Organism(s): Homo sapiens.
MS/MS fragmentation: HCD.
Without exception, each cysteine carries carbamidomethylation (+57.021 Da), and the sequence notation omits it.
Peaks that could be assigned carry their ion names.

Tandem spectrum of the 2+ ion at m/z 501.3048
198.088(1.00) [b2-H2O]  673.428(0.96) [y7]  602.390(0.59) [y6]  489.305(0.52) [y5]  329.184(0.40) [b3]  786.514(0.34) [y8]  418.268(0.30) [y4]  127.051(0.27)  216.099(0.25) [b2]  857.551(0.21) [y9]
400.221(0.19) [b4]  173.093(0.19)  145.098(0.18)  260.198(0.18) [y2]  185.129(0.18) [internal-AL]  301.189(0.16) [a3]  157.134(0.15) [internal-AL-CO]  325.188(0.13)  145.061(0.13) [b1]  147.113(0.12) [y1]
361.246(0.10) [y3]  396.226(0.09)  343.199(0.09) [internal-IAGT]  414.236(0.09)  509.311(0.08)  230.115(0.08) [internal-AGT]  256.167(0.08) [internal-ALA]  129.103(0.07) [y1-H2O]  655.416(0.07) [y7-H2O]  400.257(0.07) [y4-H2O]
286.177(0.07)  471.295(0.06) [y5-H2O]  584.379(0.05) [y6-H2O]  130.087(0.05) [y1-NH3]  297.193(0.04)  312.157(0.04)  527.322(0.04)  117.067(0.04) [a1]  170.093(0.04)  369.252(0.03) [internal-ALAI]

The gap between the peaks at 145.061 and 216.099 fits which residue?
Gap: 71.038 | Match: alanine (A) | Residue mass: 71.037

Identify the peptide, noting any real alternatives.
* (+43.01)-TALAIAGTLK - 0.99

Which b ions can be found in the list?
b1, b2, b3 and b4.

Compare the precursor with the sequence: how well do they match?
With a calculated m/z of 501.3031, the error comes to +3.3 ppm.

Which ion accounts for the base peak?
That's b2-H2O at m/z 198.088, in other words the first 2 residues (TA), charge 1+ after loss of water.